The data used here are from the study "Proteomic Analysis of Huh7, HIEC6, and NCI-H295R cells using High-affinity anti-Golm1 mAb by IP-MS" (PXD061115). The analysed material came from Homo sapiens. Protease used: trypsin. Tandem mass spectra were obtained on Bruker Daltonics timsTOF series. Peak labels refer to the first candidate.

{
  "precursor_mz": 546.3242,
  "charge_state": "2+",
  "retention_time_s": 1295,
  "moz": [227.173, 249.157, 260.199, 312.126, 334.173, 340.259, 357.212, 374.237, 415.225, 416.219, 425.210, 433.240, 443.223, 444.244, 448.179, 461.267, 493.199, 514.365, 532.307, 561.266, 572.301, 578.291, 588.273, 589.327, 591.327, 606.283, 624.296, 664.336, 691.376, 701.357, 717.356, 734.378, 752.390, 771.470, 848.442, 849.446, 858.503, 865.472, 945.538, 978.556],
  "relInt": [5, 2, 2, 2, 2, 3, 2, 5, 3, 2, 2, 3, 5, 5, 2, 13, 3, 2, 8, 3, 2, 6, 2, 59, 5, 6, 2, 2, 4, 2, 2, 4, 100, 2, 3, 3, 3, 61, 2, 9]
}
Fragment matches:
  260.199 y2
  374.237 y3
  589.327 y5
  752.390 y6
  865.472 y7
  433.240 y7^2
  978.556 y8
  227.173 b2
  340.259 b3
  945.538 b8
  357.212 y3-NH3
  572.301 y5-NH3
  734.378 y6-H2O
  848.442 y7-NH3
  443.223 TNNL internal
  493.199 YTNN internal
Match: IIIYTNNLK, probability 99%
Molecular formula: C51H86N12O14
Error: -4.4 ppm
Explained intensity: 76%
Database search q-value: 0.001
Protein's organism: Homo sapiens
Observed mass: 1090.634 Da
Order not shown by the fragments: T5-N6